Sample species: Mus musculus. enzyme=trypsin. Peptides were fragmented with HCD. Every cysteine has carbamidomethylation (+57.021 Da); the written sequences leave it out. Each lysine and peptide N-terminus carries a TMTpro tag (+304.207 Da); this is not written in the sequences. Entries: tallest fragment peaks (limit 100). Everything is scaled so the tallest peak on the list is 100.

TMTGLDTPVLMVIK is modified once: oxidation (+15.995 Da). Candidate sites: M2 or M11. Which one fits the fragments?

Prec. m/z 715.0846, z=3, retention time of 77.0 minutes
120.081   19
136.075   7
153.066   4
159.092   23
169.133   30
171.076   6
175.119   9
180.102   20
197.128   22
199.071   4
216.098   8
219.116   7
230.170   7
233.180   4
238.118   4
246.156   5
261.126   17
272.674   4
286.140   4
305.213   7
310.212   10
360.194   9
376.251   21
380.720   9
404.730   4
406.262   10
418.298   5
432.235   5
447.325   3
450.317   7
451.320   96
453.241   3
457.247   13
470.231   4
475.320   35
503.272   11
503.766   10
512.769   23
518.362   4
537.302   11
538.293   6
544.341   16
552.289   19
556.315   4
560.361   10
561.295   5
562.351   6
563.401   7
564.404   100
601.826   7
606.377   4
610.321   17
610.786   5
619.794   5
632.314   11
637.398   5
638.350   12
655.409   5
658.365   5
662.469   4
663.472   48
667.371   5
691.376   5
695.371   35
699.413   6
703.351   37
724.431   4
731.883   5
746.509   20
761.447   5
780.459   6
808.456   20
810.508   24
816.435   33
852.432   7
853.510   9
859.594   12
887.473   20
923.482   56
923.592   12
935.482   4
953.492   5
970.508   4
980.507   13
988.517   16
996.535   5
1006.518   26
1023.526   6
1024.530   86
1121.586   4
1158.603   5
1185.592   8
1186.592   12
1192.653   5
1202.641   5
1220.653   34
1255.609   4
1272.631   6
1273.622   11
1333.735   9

Evidence: b4 at 695.371, b6 at 923.482 and b7 at 1024.530. Fits M11. Does not fit M2. The position is M11, as in TMTGLDTPVLM[Oxidation]VIK.

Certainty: 0.99
Fragment assignments:
169.133: internal PV-28
197.128: internal PV
261.126: internal LM[Oxidation]
286.140: internal GLD
305.213: tag ion
310.212: internal PVL
360.194: internal VLM[Oxidation]
406.262: b1
451.320: y1
457.247: internal PVLM[Oxidation]
537.302: b2
556.315: internal PVLM[Oxidation]V
560.361: y7^2
564.404: y2
638.350: b3
663.472: y3
695.371: b4
746.509: y4-64
780.459: a5
808.456: b5
810.508: y4
859.594: y5-64
923.482: b6
923.592: y5
996.535: a7
1006.518: b7-18
1024.530: b7
1121.586: b8
1192.653: a9
1202.641: b9-18
1220.653: b9
1333.735: b10